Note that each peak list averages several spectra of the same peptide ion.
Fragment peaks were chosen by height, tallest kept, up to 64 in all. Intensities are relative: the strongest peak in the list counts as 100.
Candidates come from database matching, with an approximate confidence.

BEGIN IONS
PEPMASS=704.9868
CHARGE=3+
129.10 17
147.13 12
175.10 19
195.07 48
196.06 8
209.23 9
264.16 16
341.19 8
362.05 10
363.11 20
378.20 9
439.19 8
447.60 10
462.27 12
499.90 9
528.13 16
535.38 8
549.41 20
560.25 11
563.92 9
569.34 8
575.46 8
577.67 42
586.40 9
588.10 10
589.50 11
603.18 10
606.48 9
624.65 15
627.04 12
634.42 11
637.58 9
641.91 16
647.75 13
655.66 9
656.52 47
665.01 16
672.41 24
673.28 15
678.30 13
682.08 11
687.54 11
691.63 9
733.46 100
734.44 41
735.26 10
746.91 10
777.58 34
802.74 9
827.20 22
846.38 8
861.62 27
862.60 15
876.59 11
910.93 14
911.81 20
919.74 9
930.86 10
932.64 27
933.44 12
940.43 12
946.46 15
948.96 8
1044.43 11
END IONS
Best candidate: HGS[Phospho]VVSGPQDHAQPSSSSIR
Reliability: 98%
Theoretical neutral mass: 2111.9386 Da
Explained intensity: 56%
Order taken from the database: H1-G2, S6-P8, Q9-D10, P14-I19
Ion assignments: y1 175.10, y7 733.46, y8 861.62, y9 932.64, y10^2+ 535.38, y12^2+ 656.52, y16^2+ 827.20, y17^2+ 876.59, b2 195.07, b5 560.25, b10 1044.43, b12^2+ 627.04, b3-98 264.16, b7-98 606.48, b10-98 946.46, b12-98^2+ 577.67, b13-98^2+ 641.91, b13-18^2+ 682.08, y4 or b5-98 462.27, y5 or b6-98 549.41, y15^2+ or b16-98^2+ 777.58, y7 M+1 734.44, y8 M+1 862.60, y9 M+1 933.44

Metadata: The sample material stems from Zea mays. Fragmentation = HCD. MS2 resolution: low (0.5 m/z tolerance).